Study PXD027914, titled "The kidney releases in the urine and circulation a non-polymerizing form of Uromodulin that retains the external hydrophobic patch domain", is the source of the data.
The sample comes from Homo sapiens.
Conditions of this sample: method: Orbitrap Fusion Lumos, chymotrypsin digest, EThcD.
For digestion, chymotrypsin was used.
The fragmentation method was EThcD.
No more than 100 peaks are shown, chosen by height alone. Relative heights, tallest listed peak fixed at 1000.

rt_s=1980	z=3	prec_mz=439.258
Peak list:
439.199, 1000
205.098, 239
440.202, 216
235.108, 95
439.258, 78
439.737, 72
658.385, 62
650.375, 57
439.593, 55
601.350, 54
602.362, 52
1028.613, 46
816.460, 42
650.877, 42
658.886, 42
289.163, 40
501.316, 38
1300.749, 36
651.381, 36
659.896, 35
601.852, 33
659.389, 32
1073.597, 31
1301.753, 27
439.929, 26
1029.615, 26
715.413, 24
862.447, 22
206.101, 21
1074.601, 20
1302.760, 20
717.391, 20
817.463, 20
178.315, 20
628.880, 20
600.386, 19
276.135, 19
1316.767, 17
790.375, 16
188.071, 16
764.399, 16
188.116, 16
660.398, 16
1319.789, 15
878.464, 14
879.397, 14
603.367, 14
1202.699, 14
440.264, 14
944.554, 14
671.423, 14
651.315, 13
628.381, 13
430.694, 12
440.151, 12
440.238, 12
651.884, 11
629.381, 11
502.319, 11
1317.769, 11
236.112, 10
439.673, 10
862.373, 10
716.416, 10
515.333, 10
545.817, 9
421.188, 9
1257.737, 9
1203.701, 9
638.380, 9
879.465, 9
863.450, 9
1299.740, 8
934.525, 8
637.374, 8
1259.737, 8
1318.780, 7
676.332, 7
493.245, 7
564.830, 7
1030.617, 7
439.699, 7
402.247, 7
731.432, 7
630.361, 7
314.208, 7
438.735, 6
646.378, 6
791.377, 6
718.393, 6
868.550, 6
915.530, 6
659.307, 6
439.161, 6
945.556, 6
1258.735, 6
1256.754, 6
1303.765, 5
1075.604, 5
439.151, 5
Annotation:
439.258  precursor(3+)
658.385  precursor(2+)
439.593  precursor(3+)+i
601.350  c10(2+)
602.362  c5
1028.613  z9
816.460  c7
658.886  precursor(2+)+i
289.163  c2
501.316  c4
659.896  precursor(2+)+3i
601.852  c10(2+)+i
659.389  precursor(2+)+2i
1073.597  c9
1029.615  z9+H
715.413  z6
1074.601  c9+i
717.391  c6
817.463  z7+H
600.386  z5
603.367  c5+i
944.554  c8
502.319  c4+i
716.416  z6+H
1030.617  z9+H+i
402.247  c3
731.432  y6
314.208  internal LVT
718.393  c6+i
915.530  z8
945.556  c8+i
1075.604  c9+2i
Proposed sequence: DRLVTDVKEKL, 99%
Elemental formula: C57H102N16O19; Explained intensity: 26%; Cleavages seen: 9 of 10; Species: Homo sapiens; Stretches of unproven order: D1-R2